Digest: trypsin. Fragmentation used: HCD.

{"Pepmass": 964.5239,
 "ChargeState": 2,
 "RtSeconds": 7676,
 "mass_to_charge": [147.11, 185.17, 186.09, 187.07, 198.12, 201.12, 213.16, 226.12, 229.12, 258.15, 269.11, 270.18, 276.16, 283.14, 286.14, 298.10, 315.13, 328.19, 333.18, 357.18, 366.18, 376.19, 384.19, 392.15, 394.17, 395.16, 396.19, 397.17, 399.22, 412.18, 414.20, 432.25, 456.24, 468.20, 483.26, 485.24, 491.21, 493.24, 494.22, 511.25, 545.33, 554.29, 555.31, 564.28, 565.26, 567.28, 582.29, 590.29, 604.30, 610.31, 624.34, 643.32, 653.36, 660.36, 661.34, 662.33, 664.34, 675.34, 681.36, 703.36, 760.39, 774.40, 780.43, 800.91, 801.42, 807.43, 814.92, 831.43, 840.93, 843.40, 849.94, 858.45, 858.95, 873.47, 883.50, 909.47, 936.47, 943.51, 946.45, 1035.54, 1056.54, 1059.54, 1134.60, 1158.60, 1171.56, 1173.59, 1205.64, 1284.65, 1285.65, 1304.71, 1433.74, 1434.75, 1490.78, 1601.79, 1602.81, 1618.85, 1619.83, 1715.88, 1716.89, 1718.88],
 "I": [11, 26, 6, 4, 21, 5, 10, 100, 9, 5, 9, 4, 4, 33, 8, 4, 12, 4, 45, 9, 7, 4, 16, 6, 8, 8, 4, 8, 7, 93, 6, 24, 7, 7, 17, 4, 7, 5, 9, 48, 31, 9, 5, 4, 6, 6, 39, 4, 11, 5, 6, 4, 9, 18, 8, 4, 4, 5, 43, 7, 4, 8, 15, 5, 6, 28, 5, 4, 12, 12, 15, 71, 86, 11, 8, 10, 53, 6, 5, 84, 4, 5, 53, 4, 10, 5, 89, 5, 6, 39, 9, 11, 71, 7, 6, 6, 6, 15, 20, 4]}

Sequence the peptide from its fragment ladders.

The precursor is at m/z 964.5239, its charge is 2+, and its neutral mass is 1927.033 Da.

Series: y; read from: C-terminus; start: water plus a proton (19.018):
y1 147.11: +128.09 = K
y2 276.16: +129.05 = E
y3 333.18: +57.02 = G
y4 432.25: +99.07 = V
y5 545.33: +113.08 = L/I
y6 660.36: +115.03 = D
y7 807.43: +147.07 = F
y8 936.47: +129.04 = E
y9 1035.54: +99.07 = V
y10 1134.60: +99.06 = V
y11 1205.64: +71.04 = A
y12 1304.71: +99.07 = V
y13 1433.74: +129.03 = E
y14 1490.78: +57.04 = G
y15 1618.85: +128.07 = Q
From the final y ion to the whole peptide (MH+): 309.19 = a gap (residues unknown)

We read the b series from the N-terminus, starting from a proton (1.007):
b2 213.16: +212.15 = possibly L/I + V
b? 624.34: +411.18 = a gap (residues unknown)

Joining the ladders at b 213.16 and y 1618.85: 97.04 = P

Reading, N- to C-terminus: <212.15>PQGEVAVVEFDLVGEK (unresolved stretches are given as masses). L stands for leucine or isoleucine, which have the same mass.

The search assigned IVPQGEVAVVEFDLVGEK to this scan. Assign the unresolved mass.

- IV: calculated 212.152, observed 212.15
The peptide's calculated mass is 1927.030 Da.

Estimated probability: 98%
Identified fragments: 147.11 y1, 276.16 y2, 333.18 y3, 432.25 y4, 545.33 y5, 660.36 y6, 807.43 y7, 936.47 y8, 1035.54 y9, 1134.60 y10, 1205.64 y11, 1304.71 y12, 1433.74 y13, 1490.78 y14, 1618.85 y15, 1715.88 y16, 858.45 y16 2+, 213.16 b2, 624.34 b6, 258.15 y2-H2O, 800.91 y15-H2O 2+, 849.94 y16-NH3 2+, 185.17 a2, 186.09 int QG, 187.07 int GE, 198.12 int PQ-CO, 201.12 int EV-CO, 226.12 int PQ, 229.12 int EV, 270.18 int VAV, 283.14 int PQG, 286.14 int GEV, 315.13 int QGE, 328.19 int VVE, 357.18 int GEVA, 376.19 int VEF, 392.15 int EFD, 399.22 int EVAV, 412.18 int PQGE, 414.20 int QGEV, 491.21 int VEFD, 511.25 int PQGEV, 582.29 int PQGEVA, 801.42 y15-H2O 2+ iso1, 858.95 y16 2+ iso1, 1434.75 y13 iso1, 1716.89 y16 iso1